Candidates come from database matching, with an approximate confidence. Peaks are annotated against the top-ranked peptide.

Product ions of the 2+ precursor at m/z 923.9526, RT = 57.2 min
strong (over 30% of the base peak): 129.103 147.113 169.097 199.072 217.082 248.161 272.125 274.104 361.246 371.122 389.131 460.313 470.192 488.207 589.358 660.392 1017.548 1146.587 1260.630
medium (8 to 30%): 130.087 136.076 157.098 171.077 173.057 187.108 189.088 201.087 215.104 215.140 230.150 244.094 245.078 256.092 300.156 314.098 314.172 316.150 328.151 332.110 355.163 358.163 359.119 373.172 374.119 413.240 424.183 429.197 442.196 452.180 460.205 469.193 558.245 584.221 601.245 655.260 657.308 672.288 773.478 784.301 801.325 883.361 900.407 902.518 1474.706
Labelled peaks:
129.103: a2
130.087: y1-NH3
147.113: y1
157.098: b2
173.057: int. GD
187.108: int. DV-CO
189.088: int. DT-CO
199.072: int. DT-H2O
201.087: int. AE
215.104: int. DV
215.140: int. IT
217.082: int. DT
230.150: y2-H2O
244.094: int. NE
245.078: int. ED
248.161: y2
256.092: int. GDT-H2O
272.125: b3
274.104: int. GDT
300.156: int. AEV
314.098: int. DTD-H2O
314.172: int. ELA
316.150: int. TDV
332.110: int. DTD
355.163: b4-H2O
358.163: int. DEL
359.119: int. NED
361.246: y3
373.172: b4
374.119: int. EDE
389.131: int. GDTD
413.240: int. LAEV
429.197: int. DELA
460.205: a5
460.313: y4
470.192: b5-H2O
488.207: b5
589.358: y5
660.392: y6
773.478: y7
902.518: y8
1017.548: y9
1146.587: y10
1260.630: y11
Interpretation: VGDTDVNEDELAEVITK
Probability correct: 99%
Modifications: none | Molecular formula: C77H127N19O33 | Theoretical neutral mass: 1845.8844 Da | Mass error: +3.4 ppm | Explained intensity: 81% | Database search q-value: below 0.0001 | Source protein: Pyruvate, phosphate dikinase (HMPREF9195_01459, A0AA87NQM2) | Observed mass: 1845.891 Da | Residues the ladder does not order: V1-G2

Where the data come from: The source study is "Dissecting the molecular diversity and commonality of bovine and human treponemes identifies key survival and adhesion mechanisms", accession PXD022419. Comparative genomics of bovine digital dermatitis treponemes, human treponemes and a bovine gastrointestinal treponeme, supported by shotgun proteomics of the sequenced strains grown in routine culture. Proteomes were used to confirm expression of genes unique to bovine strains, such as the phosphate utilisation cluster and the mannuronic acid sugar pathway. Recorded for this sample: material: cell pellet. Protease: trypsin. Instrument: Q Exactive.